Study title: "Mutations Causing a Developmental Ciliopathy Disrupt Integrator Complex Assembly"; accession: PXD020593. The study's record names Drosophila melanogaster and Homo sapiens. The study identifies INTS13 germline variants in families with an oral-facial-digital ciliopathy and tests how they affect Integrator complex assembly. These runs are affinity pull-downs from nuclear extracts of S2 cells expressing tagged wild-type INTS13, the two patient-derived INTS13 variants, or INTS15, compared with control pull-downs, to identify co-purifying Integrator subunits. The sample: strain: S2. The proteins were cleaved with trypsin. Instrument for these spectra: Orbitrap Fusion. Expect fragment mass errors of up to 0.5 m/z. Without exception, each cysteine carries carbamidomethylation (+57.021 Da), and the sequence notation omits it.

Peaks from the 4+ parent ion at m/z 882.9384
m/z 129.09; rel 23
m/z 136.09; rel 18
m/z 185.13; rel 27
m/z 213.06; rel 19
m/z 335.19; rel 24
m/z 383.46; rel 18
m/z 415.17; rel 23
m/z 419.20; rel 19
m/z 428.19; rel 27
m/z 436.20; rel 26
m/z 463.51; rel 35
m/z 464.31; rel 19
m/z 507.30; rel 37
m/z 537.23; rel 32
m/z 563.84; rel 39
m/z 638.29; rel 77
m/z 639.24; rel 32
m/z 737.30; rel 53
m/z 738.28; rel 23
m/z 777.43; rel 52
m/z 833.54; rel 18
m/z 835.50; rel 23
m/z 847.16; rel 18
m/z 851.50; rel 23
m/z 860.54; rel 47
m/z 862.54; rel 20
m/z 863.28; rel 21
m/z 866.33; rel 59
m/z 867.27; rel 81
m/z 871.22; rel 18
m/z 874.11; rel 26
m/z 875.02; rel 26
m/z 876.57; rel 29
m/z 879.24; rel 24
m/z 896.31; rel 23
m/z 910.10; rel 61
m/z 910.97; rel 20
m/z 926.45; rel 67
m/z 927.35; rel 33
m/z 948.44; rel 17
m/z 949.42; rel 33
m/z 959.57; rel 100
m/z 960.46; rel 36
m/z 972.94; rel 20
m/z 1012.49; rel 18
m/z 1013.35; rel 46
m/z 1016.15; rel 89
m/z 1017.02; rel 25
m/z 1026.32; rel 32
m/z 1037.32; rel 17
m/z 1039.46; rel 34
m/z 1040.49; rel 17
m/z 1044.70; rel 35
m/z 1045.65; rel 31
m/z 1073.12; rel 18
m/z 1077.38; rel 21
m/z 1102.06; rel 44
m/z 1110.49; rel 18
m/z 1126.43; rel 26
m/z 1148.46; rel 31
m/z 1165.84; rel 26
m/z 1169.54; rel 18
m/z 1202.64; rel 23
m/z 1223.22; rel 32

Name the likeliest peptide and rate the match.
1. TERPVNSAAISPIMDHVVLGGGQDAM(ox)EVTTTSTK, secure

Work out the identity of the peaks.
{"y3 +STK": 335.19, "y4 +T": 436.20, "y5 +T": 537.23, "y6 +T": 638.29, "y7 +V": 737.30, "y8 +E": 866.33, "y9 +M(ox)": 1013.35, "y9^2": 507.30, "b8^2": 428.19, "b9 +A": 926.45, "b10 +I": 1039.46, "b11 +S": 1126.43, "b11^2": 563.84, "b16^2": 860.54, "b17^2 +V": 910.10, "b18^2 +V": 959.57, "b19^2 +L": 1016.15, "b20^2 +G": 1044.70, "b21^2 +G": 1073.12, "b22^2 +G": 1102.06, "b23^2 +Q": 1165.84, "b23^3": 777.43, "b24^2 +D": 1223.22, "y1-H2O": 129.09, "y18-H2O^2": 896.31, "b2-H2O": 213.06, "y4-NH3 or b8-H2O^2": 419.20, "y6 iso1": 639.24, "y7 iso1": 738.28, "b9 iso1": 927.35, "b10 iso1": 1040.49}

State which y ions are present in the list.
y3, y4, y5, y6, y7, y8 and y9.